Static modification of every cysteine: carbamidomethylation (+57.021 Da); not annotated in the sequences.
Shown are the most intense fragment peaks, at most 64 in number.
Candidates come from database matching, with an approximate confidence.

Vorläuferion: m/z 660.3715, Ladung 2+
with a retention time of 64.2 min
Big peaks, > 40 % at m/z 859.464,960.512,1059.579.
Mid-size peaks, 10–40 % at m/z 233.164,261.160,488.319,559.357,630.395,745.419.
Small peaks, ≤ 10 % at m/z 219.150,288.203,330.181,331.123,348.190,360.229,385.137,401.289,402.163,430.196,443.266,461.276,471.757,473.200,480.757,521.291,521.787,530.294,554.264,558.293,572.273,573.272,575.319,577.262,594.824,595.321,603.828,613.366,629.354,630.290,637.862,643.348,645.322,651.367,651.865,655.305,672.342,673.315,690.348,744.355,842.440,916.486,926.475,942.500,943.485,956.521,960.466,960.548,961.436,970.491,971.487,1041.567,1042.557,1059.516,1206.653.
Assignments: 233.164 -> a2 | 261.160 -> b2 | 288.203 -> y2 | 330.181 -> FVT-H2O internal | 331.123 -> TND internal | 348.190 -> FVT internal | 360.229 -> b3 | 401.289 -> y3 | 402.163 -> TNDA internal | 430.196 -> VTND internal | 443.266 -> b4-H2O | 461.276 -> b4 | 471.757 -> y9-H2O++ | 480.757 -> y9++ | 488.319 -> y4 | 521.291 -> y10-H2O++ | 530.294 -> y10++ | 558.293 -> b5-NH3 | 559.357 -> y5 | 575.319 -> b5 | 594.824 -> y11-H2O++ | 595.321 -> y11-NH3++ | 603.828 -> y11++ | 613.366 -> y6-NH3 | 630.395 -> y6 | 651.367 -> precursor-H2O++ | 672.342 -> b6-H2O | 673.315 -> b6-NH3 | 690.348 -> b6 | 744.355 -> b7-NH3 | 745.419 -> y7 | 842.440 -> y8-NH3 | 859.464 -> y8 | 942.500 -> y9-H2O | 943.485 -> y9-NH3 | 960.512 -> y9 | 1041.567 -> y10-H2O | 1042.557 -> y10-NH3 | 1059.579 -> y10 | 1206.653 -> y11
Best hit: LFVTNDAASILR
Confidence in the match: 99%
Other candidates: none found
Modifications: none; Precursor mass error: +3.0 ppm; Bond coverage: 10 of 11; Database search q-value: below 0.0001; Residues the ladder does not order: L11-R12

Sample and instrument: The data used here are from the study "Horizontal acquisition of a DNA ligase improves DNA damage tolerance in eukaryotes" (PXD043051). In terms of species, the sample is from Adineta vaga. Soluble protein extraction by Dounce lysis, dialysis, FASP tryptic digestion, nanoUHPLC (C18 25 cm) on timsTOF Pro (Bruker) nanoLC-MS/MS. Sample conditions: material: whole animal soluble protein extract. Cleavage enzyme: trypsin. The instrument in this experiment was timsTOF Pro.